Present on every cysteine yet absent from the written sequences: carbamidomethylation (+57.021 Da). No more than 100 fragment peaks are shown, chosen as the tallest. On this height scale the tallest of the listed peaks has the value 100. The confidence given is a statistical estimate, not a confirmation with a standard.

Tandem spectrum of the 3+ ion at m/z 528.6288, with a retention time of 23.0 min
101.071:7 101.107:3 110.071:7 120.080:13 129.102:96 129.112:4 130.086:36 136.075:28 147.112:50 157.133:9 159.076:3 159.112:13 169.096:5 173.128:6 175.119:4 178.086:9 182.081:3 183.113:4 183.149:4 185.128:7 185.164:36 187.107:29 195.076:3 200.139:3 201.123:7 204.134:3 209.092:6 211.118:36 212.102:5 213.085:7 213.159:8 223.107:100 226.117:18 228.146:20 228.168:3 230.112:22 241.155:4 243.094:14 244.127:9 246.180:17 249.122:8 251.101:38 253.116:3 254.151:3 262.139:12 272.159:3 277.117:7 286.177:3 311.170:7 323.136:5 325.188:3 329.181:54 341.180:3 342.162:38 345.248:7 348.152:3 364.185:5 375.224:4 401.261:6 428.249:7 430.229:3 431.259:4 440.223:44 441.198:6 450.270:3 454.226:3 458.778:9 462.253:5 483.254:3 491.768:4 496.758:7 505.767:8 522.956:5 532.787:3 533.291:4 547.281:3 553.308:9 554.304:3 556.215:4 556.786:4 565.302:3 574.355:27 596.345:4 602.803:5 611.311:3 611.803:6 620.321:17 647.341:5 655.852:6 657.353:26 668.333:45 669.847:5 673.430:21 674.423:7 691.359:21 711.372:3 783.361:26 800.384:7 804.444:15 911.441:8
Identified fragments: 147.112: y1, 246.180: y2, 345.248: y3, 173.128: y3^2, 574.355: y5, 673.430: y6, 401.261: y7^2, 458.778: y8^2, 228.146: b2, 440.223: b4, 553.308: b5, 668.333: b6, 783.361: b7, 505.767: b9^2, 620.321: b11^2, 669.847: b12^2, 129.102: y1-H2O, 130.086: y1-NH3, 228.168: y2-H2O, 211.118: b2-NH3, 212.102: b4-NH3^2, 496.758: b9-H2O^2, 547.281: b10-H2O^2, 611.311: b11-H2O^2, 611.803: b11-NH3^2, 522.956: precursor-NH3^3, 311.170: VTQ-H2O internal, 329.181: VTQ internal, 428.249: VTQV internal, 441.198: PDID internal, 101.071: imm. Q, 101.107: imm. K, 129.112: imm. R
Candidate sequences:
#1 ARPDIDDKVTQVVK, probability 0.99
Modified residues: none; Molecular formula: C68H118N20O23; Calculated mass: 1582.8679 Da; Mass error: -2.1 ppm; Matched intensity: 48%; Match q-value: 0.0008; Neutral mass: 1582.865 Da; Residues whose order the peaks leave open: A1-R2, P3-D4, T10-Q11

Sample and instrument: The sample was prepared from Saccharomycopsis capsularis. The study tests whether the conserved tRNA-Leu(CAG) gene in Saccharomycopsis yeasts leads to leucine translation of CUG codons, which are normally read as serine. This dataset holds proteomics of wild-type S. capsularis grown vegetatively on YPD agar, measured as whole cell lysates or pseudo-fractions. Recorded for this sample: strain: NRRL Y-17639; genotype: wild type; material: cells; medium: YPD agar; time: vegetative growth, 3 days. The enzyme used for digestion was trypsin. Instrument = Q Exactive; fragmentation = HCD.